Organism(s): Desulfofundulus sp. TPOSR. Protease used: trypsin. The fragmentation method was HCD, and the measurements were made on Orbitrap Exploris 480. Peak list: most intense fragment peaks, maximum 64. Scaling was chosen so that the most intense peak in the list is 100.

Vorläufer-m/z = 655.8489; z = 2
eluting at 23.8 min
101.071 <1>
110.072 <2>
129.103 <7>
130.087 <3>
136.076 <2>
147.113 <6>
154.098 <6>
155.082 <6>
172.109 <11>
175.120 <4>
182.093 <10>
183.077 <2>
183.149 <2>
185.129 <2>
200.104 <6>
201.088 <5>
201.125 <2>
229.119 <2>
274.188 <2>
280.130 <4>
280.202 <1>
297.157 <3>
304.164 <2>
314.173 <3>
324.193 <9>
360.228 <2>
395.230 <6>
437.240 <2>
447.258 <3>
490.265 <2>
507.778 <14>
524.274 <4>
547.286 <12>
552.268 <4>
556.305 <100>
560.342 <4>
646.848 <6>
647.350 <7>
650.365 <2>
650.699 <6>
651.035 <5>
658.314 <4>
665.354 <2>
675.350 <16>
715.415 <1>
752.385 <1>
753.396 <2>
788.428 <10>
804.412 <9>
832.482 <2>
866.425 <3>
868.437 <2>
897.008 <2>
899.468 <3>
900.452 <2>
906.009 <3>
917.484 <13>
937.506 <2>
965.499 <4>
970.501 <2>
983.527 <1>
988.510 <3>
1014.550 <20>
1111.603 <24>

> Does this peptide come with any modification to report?
No, none.

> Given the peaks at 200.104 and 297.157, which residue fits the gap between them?
The distance between the peaks is 97.053, which fits the residue mass of proline (P), 97.053.

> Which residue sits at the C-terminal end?
Lysine, written K.

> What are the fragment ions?
y11++ 556.305
y11 1111.603
y10 1014.550
y10++ 507.778
a2 172.109
b2-H2O 182.093
y8 804.412
precursor-H2O++ 13C 647.350
y1-H2O 129.103
precursor-H2O++ 646.848
b2 200.104
y1 147.113
y6 560.342
internal-PPLED 552.268
b3-NH3 280.130
b3 297.157
y5 447.258
y1-NH3 130.087
b2-NH3 183.077
internal-DI 229.119
internal-IS 201.125
internal-PPLE 437.240
y4 360.228
internal-PPLEDI 665.354
b5-NH3 490.265
a1 101.071

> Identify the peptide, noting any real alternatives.
QAPPLEDISGGVK
Estimated confidence: highly likely, 90%

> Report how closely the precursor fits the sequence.
Computed m/z 655.8512, giving -3.5 ppm error.

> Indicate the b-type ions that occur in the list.
b2 and b3.

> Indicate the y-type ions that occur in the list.
y1, y4, y5, y6, y8, y10 and y11.

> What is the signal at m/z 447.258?
Peak m/z 447.258 -> y5: the last 5 residues (SGGVK), charge 1+.